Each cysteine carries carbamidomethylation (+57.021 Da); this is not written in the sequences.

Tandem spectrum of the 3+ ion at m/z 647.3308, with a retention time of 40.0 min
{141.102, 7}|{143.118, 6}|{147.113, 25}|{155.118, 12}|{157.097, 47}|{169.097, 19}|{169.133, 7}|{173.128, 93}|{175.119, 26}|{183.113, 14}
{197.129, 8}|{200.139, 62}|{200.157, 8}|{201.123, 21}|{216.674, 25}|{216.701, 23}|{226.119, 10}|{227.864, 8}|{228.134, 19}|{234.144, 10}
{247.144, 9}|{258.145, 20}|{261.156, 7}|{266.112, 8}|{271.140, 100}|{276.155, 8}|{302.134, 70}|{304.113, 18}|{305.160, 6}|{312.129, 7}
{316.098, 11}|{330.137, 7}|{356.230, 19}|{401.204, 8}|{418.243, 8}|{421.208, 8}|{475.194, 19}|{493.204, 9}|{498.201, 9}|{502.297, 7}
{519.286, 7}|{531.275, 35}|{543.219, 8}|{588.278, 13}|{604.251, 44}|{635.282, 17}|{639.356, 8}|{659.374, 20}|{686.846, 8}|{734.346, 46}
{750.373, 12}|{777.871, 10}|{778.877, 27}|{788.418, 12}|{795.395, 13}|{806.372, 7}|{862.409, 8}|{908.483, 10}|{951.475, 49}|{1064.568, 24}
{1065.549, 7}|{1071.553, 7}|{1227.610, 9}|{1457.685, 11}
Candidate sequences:
1. GVNIGGAGSYIYEKPSAEK [almost certain, 99%]
PTMs: none | Mass error: +1.0 ppm | Matched intensity: 34% | Bonds covered: 12 of 18 | Source protein: Cysteine-rich protein 2 (CRIP2, Q0VFX8) | Order not shown by the fragments: G1-V2, G6-S9, P15-A17
Explained peaks:
  271.140 b3
  951.475 y8
  157.097 b2
  531.275 y5
  778.877 y15 2+
  147.113 y1
  1064.568 y9
  659.374 y6
  258.145 y2-H2O
  228.134 IGG internal
  750.373 y14 2+
  788.418 y7
  1227.610 y10
  421.208 YEK internal
  276.155 y2

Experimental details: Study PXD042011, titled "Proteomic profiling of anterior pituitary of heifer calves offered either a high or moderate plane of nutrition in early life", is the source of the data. Sample: Bos taurus. Recorded for this sample: material: anterior pituitary; time: 21 weeks of age. The peptides come from proteins digested with trypsin. The measurements used Q Exactive HF as the mass spectrometer and HCD for fragmentation.